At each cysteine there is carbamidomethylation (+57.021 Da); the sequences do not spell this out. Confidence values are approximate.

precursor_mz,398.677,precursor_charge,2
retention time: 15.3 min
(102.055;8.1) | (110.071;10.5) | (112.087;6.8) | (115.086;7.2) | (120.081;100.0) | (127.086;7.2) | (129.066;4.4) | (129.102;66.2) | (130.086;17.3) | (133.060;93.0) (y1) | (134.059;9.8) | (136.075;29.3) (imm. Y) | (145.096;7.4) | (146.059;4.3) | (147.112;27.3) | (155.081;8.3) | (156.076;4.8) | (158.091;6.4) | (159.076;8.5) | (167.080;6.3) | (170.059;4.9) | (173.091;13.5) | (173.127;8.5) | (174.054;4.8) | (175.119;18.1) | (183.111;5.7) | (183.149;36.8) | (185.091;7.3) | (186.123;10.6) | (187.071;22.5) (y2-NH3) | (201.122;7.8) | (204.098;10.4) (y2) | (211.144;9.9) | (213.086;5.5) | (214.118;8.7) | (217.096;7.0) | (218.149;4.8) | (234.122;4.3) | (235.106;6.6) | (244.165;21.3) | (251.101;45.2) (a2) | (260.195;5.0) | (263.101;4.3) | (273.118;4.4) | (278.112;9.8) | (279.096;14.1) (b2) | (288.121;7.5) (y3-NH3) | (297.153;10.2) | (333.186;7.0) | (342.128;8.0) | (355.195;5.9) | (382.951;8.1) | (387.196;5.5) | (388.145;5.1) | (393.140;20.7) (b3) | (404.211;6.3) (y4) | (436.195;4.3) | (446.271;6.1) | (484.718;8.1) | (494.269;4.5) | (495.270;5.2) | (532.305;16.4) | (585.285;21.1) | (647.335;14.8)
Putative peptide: DYNVTAN
How sure: high
PTMs: none | Backbone bonds with an ion: 4 of 6 | Protein's organism: Homo sapiens | Specificity: one end was not made by the enzyme | Residues the ladder does not order: D1-Y2, V4-T5

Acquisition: The specimen is from Homo sapiens. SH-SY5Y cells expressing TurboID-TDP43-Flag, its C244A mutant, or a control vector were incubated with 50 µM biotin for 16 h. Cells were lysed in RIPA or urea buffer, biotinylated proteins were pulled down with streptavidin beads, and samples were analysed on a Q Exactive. Sample conditions: strain: SH-SY5Y; material: cells; genotype: TurboID-TDP43 C244A mutant; extract: streptavidin pull-down. Proteins were proteolysed with trypsin. Precursors were fragmented using HCD; instrument: Q Exactive.